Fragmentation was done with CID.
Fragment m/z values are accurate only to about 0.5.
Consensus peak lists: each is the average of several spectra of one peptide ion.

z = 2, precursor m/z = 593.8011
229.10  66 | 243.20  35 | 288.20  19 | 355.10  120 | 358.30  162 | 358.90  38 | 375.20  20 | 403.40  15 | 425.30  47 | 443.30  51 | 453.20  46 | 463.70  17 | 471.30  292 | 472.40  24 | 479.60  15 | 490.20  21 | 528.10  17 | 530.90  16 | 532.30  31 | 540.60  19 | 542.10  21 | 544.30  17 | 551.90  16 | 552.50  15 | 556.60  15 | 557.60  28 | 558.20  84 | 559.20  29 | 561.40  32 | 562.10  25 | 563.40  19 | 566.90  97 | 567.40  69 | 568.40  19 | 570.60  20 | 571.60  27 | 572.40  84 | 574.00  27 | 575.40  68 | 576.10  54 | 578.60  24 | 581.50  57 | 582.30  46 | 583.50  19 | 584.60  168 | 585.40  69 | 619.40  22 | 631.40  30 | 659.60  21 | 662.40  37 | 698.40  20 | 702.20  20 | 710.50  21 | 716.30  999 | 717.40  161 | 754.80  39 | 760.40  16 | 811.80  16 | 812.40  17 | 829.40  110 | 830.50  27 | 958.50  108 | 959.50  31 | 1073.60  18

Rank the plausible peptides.
1. IDELPEDSLR, almost certain

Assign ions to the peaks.
b_2: 229.10
y_2: 288.20
b_3 or y_3-17: 358.30
y_3: 375.20
a_4: 443.30
b_4-18: 453.20
b_4: 471.30
b_4+i: 472.40
y_4: 490.20
p-18^2: 584.60
y_5: 619.40
y_6-18: 698.40
y_6: 716.30
y_6+i: 717.40
y_7: 829.40
y_7+i: 830.50
y_8: 958.50
y_8+i: 959.50

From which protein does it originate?
tRNA-dihydrouridine(47) synthase [NAD(P)(+)] (dus3, Q9UTH9), residues 442 to 451.

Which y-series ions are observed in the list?
y2, y3, y4, y5, y6, y7 and y8.

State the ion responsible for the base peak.
m/z 716.30 is assigned as y_6, that is, the last 6 residues (PEDSLR), charge 1+.